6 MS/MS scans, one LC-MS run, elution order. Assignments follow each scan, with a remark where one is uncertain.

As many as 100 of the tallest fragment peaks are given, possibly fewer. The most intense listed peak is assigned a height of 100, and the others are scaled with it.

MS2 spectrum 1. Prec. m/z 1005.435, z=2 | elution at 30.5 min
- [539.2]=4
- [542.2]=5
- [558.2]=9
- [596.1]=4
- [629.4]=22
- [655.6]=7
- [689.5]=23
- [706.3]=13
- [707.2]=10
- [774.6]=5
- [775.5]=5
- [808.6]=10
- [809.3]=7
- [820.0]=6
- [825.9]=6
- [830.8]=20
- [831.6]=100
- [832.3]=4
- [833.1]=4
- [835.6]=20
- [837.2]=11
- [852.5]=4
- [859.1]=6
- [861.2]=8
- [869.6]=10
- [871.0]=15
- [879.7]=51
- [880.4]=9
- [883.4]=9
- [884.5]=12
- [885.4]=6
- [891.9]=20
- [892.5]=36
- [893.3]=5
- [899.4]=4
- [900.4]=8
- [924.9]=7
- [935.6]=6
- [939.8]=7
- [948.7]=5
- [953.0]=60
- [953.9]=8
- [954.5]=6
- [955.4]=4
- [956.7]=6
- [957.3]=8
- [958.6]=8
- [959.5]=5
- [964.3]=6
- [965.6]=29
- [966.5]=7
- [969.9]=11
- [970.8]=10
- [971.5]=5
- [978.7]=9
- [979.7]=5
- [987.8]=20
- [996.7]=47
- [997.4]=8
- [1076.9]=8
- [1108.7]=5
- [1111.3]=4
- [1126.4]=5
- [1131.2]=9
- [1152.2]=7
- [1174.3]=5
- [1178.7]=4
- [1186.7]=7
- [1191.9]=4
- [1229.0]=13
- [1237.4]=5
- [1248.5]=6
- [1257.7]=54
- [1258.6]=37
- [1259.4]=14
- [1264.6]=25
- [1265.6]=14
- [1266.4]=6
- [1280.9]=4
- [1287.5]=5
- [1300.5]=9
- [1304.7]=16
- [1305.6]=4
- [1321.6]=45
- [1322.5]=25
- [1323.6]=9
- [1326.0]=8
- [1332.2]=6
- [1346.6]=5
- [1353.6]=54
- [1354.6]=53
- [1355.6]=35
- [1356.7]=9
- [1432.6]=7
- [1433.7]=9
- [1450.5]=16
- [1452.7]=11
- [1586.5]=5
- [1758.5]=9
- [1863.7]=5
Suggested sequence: MLDSLEGPSDQMN(+0.98)GNWSK
Confidence: 0.70
Not ruled out: MLDSLEGPSDQMNGN(+0.98)WSK, probability 0.25
Localization is not certain.
Annotation (best match):
mz,ion
996.7,parent-H2O^2
1321.6,y12
965.6,y8
1264.6,y11
1322.5,y12 M+1
689.5,b6
1450.5,y13
1304.7,b12
1265.6,y11 M+1
706.3,y6
1433.7,y13-NH3
883.4,y16^2
1432.6,y13-H2O
966.5,y8 M+1
825.9,y15^2
542.2,b5-H2O
1287.5,b12-NH3
1863.7,b17
1305.6,b12 M+1

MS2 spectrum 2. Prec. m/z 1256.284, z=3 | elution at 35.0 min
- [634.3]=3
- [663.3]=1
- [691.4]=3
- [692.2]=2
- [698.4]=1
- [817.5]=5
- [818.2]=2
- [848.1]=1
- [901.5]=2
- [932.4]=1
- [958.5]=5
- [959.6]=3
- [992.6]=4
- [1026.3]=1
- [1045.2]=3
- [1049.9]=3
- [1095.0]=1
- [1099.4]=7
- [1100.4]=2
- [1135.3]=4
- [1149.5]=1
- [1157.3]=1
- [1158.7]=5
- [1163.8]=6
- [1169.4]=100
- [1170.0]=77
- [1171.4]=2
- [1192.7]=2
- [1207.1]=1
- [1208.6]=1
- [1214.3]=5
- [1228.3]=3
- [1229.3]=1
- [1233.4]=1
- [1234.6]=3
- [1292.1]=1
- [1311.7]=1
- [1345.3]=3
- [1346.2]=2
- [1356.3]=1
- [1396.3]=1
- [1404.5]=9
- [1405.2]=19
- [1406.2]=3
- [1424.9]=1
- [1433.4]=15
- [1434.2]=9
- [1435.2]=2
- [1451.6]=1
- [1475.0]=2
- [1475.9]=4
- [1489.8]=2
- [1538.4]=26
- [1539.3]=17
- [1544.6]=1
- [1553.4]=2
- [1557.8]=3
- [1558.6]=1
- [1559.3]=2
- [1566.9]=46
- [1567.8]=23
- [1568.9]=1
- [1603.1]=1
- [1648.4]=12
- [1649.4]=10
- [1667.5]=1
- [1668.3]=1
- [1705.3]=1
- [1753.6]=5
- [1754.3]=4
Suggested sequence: FLPLYGPLGPGAQSVAVDSSDKDENFEDGVVQTTGR isolated at M+1
Confidence: 0.99
Annotation:
mz,ion
1169.4,y34^3
1566.9,y31^2 or y14
1538.4,y30^2
1433.4,y28^2
1648.4,y32^2
1404.5,y27^2
1753.6,y34^2
817.5,y8
958.5,b9
992.6,y18^2
1135.3,y21^2
691.4,b6
634.3,b5
1228.3,y23^2
1049.9,y19^2
1557.8,y31-H2O^2
1045.2,y31^3
959.6,b9 M+1
1489.8,y29^2
901.5,b8
1553.4,b30^2

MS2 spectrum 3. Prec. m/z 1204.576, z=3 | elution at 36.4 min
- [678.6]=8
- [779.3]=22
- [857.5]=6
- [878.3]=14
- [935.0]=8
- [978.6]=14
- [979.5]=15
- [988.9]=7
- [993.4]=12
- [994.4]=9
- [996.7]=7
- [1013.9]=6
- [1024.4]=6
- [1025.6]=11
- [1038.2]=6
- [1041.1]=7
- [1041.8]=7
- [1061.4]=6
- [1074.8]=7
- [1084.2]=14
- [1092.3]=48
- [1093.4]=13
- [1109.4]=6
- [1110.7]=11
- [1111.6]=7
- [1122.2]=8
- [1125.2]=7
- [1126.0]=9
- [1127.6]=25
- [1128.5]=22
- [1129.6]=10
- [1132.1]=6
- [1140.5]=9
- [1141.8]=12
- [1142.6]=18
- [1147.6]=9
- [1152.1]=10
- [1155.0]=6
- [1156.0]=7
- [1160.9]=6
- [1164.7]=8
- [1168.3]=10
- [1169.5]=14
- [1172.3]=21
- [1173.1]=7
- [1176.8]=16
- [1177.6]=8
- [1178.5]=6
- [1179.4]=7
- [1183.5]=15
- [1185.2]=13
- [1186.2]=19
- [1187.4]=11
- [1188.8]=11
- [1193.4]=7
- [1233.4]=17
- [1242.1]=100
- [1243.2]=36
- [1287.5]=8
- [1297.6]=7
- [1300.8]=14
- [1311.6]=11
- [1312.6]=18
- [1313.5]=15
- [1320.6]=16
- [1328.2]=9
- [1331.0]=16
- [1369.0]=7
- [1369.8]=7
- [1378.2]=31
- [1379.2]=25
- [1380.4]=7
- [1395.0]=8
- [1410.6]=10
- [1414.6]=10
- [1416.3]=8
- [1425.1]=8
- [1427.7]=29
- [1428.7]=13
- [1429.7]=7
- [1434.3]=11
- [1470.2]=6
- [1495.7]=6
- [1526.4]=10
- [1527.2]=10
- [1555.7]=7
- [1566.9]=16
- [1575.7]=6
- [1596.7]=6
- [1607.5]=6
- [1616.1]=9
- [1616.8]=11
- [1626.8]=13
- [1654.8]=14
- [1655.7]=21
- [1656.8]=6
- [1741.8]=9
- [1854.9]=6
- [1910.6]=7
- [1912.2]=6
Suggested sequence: VEDTLNAIDGVSNVQVSLEDAQATM(+15.99)DVTDTVTDK isolated at M+2
Confidence: 0.98
Annotation:
mz,ion
1242.1,y23^2
1092.3,y20^2
1427.7,b14
1127.6,b11
779.3,y7
1128.5,b11 M+1
1312.6,y12
1320.6,y25^2
1313.5,y12 M+1
978.6,y18^2
878.3,y8 or y16^2
1654.8,b16
1185.2,b23^2
1428.7,b14 M+1
1626.8,y15 or a16
993.4,y9
1141.8,y21^2
1434.3,y27^2
1410.6,b14-NH3
994.4,y9 M+1
1741.8,b17
1140.5,y10
935.0,y17^2
1416.3,b27^2
1041.1,b20-H2O^2
1555.7,b15
1109.4,b11-H2O
1854.9,b18

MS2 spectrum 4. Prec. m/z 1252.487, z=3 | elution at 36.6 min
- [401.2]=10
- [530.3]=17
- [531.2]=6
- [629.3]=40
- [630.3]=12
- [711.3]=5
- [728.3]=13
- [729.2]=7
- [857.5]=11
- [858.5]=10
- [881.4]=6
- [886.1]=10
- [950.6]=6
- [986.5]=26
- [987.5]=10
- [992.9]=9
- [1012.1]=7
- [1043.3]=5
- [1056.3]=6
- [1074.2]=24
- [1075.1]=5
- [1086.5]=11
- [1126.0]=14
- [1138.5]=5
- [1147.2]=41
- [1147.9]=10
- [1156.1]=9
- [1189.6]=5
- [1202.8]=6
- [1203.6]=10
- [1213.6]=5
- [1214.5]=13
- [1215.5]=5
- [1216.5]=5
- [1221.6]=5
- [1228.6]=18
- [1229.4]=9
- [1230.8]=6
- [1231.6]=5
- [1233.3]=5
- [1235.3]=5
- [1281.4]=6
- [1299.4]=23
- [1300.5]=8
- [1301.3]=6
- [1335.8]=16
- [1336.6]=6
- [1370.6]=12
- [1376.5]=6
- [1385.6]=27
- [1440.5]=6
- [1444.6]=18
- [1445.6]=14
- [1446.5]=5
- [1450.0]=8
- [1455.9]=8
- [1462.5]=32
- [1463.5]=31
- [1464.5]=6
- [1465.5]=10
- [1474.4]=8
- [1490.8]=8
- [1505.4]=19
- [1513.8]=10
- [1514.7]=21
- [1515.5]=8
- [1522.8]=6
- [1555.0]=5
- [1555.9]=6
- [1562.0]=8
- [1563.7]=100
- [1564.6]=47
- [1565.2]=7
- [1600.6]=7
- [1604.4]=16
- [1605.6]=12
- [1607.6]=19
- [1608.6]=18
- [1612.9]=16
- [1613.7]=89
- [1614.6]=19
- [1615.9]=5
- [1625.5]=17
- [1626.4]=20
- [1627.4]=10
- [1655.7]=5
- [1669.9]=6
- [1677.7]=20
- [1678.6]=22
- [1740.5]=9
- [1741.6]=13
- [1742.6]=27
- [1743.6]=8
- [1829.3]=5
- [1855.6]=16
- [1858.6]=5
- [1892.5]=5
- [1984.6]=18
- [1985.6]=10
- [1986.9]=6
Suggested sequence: VFGM(+15.99)EMDDDDQYYDDEYYDDEVEEVVEEPR isolated at M+1
Confidence: 0.50
Not ruled out: VFGMEM(+15.99)DDDDQYYDDEYYDDEVEEVVEEPR isolated at M+1, probability 0.45
Localization is not certain.
Annotation (best match):
mz,ion
1563.7,b25^2
1147.2,y18^2
629.3,y5
1462.5,b12
1463.5,b12 M+1
1742.6,b28^2
986.5,y8
1074.2,b17^2
1299.4,b11
1677.7,b27^2
1626.4,b13 M+1
1607.6,y13
1444.6,y12
1228.6,y19^2
1984.6,b16
1608.6,y13 M+1
530.3,y4
1625.5,b13
1855.6,b15
1612.9,b26^2
1335.8,b21^2
1445.6,y12 M+1
728.3,y6
1214.5,y10
630.3,y5 M+1
857.5,y7
886.1,y14^2
1513.8,y24-H2O^2 or b24^2
401.2,y3
987.5,y8 M+1
1465.5,y23^2
1985.6,b16 M+1
1156.1,b18^2
1740.5,b14
992.9,b16^2
1300.5,b11 M+1
729.2,y6 M+1
1056.3,b9
950.6,y15^2
531.2,y4 M+1
1522.8,y24^2
1281.4,b11-H2O
1440.5,b23-H2O^2
1215.5,y10 M+1
1213.6,b19^2

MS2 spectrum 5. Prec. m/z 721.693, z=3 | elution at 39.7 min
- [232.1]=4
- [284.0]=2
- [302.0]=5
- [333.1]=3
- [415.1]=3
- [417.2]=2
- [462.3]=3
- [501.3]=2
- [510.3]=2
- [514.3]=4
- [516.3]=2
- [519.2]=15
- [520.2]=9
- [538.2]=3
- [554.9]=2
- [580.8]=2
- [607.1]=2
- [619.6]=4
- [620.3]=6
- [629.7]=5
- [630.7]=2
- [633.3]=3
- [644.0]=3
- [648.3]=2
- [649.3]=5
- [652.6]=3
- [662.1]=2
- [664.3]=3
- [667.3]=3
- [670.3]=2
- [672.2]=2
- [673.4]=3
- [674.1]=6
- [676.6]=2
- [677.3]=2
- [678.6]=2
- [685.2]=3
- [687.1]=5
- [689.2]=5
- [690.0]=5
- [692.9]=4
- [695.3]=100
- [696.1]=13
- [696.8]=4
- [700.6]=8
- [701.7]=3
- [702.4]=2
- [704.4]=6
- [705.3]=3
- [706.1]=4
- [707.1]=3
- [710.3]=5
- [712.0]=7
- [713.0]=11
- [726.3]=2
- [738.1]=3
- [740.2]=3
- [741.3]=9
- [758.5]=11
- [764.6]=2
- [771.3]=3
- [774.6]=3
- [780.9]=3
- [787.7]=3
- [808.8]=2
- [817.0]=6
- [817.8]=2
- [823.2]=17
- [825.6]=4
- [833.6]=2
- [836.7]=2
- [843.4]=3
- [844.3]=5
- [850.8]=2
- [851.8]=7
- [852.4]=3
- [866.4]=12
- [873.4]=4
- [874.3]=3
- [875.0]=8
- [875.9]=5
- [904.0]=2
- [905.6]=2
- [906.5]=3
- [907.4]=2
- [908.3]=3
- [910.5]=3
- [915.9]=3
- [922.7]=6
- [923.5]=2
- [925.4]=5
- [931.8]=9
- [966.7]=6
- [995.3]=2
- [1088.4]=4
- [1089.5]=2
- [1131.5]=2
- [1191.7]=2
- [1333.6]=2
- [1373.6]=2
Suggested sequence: N(+0.98)GEIVNIALYGIDAAEGETGR
Confidence: 0.98
Annotation:
mz,ion
823.2,b16^2
519.2,y5
866.4,y17-NH3^2 or y17-H2O^2
758.5,b15^2
741.3,b7
931.8,y18^2
875.0,y17^2
712.0,y14^2
925.4,b9
302.0,b3
514.3,b5
232.1,y2
1088.4,b10
538.2,y11^2
333.1,y3
415.1,b4
462.3,y4
648.3,y6
1089.5,b10 M+1
284.0,b3-H2O
1373.6,b13

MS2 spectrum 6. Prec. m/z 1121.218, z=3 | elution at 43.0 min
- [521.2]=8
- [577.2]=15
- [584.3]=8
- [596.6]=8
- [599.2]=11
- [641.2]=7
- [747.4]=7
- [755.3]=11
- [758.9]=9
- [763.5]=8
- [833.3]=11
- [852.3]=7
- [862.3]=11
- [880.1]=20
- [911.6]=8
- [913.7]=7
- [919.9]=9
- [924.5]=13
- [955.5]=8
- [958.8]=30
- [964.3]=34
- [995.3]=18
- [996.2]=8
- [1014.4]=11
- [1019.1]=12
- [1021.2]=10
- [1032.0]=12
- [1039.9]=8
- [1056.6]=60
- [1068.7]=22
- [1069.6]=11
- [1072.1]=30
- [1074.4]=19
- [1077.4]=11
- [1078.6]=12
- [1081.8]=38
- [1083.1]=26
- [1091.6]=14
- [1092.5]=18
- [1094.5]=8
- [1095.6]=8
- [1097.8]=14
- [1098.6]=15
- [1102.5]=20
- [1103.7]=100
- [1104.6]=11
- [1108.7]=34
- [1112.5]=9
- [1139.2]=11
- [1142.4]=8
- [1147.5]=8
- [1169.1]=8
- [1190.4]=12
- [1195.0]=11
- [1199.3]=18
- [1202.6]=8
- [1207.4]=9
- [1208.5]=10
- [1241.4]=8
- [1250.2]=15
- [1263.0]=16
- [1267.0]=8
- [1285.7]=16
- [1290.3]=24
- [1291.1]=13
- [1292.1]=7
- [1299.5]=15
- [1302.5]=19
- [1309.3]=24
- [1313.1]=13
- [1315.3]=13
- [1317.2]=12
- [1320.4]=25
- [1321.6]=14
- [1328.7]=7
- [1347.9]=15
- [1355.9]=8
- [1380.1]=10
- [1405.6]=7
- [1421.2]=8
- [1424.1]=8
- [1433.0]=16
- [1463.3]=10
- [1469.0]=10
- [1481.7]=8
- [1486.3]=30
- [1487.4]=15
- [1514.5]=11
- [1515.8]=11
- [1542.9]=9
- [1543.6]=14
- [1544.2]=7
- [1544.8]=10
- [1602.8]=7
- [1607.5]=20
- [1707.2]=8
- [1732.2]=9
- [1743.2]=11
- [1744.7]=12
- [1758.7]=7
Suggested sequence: DIEVDEDQ(+0.98)KTIEVSPVEILDETVNEMIEK isolated at M+1
Confidence: 0.45
Not ruled out: DIEVDEDQKTIEVSPVEILDETVNEMIEK isolated at M+2, probability 0.45
Either deamidation, or the instrument picked a heavier isotope.
Annotation (best match):
mz,ion
964.3,b17^2
1486.3,b26^2
880.1,y15^2
1092.5,y9
1299.5,b23^2
1250.2,b22^2
1543.6,b27^2
862.3,y7
1515.8,b13
1021.2,b18^2
1544.8,y13-H2O
1207.4,y10
763.5,y6
1094.5,y19^2
1421.2,b25^2
955.5,b17-H2O^2
1758.7,y15
1602.8,b14

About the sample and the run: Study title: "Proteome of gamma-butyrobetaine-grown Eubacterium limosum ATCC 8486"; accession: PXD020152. Origin (species): Eubacterium limosum. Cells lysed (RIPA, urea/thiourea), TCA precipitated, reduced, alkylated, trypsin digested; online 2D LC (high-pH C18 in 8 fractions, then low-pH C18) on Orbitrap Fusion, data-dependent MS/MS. Conditions of this sample: strain: ATCC 8486; genome: CP019962.1; material: cells; treatment: gamma-butyrobetaine as growth substrate; dose: 50 mM; medium: defined anaerobic low salt medium. Cleaved with trypsin. Acquired on Orbitrap Fusion. Low-resolution MS/MS; allow 0.5 m/z on fragment masses.